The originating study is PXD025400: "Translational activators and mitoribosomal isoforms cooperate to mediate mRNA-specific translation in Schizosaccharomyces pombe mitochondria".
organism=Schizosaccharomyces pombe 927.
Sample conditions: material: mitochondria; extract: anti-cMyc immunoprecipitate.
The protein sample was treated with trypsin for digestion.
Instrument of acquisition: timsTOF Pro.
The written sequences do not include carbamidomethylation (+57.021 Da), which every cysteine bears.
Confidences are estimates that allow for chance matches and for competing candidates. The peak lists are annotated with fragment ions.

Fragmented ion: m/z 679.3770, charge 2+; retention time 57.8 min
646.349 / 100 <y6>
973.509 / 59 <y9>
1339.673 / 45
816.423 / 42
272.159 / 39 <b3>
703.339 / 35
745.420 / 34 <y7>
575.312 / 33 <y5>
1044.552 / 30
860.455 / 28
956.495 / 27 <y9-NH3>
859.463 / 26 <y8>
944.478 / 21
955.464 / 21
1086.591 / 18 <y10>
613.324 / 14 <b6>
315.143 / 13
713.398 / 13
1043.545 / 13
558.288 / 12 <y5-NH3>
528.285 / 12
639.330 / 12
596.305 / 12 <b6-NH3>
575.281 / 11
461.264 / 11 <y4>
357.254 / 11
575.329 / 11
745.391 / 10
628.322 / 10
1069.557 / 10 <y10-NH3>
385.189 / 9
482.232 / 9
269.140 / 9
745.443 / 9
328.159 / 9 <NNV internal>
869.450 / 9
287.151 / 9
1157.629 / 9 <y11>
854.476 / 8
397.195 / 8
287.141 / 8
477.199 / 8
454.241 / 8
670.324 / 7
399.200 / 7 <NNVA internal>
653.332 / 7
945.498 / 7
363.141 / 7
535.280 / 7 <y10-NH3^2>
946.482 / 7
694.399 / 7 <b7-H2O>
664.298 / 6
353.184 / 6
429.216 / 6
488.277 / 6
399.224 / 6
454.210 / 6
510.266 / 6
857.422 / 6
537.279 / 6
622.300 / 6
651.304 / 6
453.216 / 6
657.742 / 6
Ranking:
1. SLAINNVANNSLK (99%)
Mods: none; Molecular formula: C57H100N18O20; Monoisotopic mass: 1356.7361 Da; Error: +2.4 ppm; Species: Schizosaccharomyces pombe